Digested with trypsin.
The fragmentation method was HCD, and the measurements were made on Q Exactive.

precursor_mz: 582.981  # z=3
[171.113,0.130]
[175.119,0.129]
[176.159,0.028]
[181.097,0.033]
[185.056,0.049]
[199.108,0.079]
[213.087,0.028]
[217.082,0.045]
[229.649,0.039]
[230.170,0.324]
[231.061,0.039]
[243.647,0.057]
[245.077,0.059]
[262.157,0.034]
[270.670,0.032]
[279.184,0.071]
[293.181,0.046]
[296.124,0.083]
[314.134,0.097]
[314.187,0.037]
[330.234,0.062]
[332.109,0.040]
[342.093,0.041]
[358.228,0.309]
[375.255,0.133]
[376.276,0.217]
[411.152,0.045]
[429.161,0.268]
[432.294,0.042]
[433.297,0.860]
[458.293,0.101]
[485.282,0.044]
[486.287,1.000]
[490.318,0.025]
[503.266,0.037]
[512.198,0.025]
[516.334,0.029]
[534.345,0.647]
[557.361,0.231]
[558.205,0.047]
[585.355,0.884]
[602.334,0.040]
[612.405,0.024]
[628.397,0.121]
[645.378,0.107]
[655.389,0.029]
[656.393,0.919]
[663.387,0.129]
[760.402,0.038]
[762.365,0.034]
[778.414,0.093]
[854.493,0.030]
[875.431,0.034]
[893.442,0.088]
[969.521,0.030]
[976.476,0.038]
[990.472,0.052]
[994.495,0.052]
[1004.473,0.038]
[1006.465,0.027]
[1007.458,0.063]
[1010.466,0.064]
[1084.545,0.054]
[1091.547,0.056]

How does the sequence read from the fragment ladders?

A precursor at m/z 582.981 with charge 3+ means a neutral mass of 1745.921 Da.

Take water plus a proton (19.018) as the start and read the y series from the C-terminus:
y1 376.276: +357.258 = K(+229.16)
y2 433.297: +57.021 = G
y3 534.345: +101.048 = T
y4 663.387: +129.042 = E
y5 778.414: +115.027 = D
y6 893.442: +115.028 = D
y7 994.495: +101.053 = T
y8 1091.547: +97.052 = P
Subtracting the last y ion from MH+: 655.38 = unidentified residues

b ladder as read from the N-terminus, with a proton (1.007) as the base:
b1 358.228: +357.221 = Q with the terminal +229.16
b2 486.287: +128.059 = Q
b3 585.355: +99.068 = V
b4 656.393: +71.038 = A
b6 854.493: +198.100 = tentatively P + T, order unknown
b7 969.521: +115.028 = D
b8 1084.545: +115.024 = D

The peptide (tmt)-QQVAPTDDETGK(tmt) is the match, with a theoretical mass of 1745.920 Da.

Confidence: 0.99
Fragment assignments: y1+ = 376.28; y2+ = 433.30; y3+ = 534.35; y4+ = 663.39; y5+ = 778.41; y6+ = 893.44; y7+ = 994.50; y8+ = 1091.55; b1+ = 358.23; b2+ = 486.29; b3+ = 585.36; b4+ = 656.39; b6+ = 854.49; b7+ = 969.52; b8+ = 1084.55; y3-H2O+ = 516.33; y4-H2O+ = 645.38; y5-H2O+ = 760.40; y6-H2O+ = 875.43; y7-H2O+ = 976.48; a1+ = 330.23; a2+ = 458.29; a3+ = 557.36; a4+ = 628.40; VA internal = 171.11; PT-H2O internal = 181.10; PT internal = 199.11; TD internal = 217.08; DD internal = 231.06; DE internal = 245.08; PTD-H2O internal = 296.12; PTD internal = 314.13; TDD internal = 332.11; PTDD internal = 429.16; PTDDE internal = 558.21; whole tag = 230.17